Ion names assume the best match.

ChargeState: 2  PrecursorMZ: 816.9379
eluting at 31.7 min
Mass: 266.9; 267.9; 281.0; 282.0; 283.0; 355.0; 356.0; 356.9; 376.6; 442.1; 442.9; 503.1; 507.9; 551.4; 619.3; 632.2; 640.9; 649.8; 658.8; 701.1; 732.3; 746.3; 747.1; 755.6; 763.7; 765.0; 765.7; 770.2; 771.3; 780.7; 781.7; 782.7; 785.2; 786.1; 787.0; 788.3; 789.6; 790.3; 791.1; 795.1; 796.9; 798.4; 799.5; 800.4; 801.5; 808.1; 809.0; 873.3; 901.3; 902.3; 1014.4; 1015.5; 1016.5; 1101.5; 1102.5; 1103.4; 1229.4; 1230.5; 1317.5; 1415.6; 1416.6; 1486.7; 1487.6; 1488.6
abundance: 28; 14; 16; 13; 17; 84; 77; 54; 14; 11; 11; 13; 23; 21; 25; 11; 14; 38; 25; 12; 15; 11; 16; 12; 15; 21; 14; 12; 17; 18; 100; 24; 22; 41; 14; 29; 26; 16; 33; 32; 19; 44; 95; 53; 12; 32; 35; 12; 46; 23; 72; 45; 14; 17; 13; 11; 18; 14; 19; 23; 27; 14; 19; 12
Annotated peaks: none made
Peptide: unidentified
Measured neutral mass: 1631.861 Da

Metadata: The sample: material: liver. The digestion used trypsin. Fragmentation type: CID. Fragment tolerance: 0.5 m/z.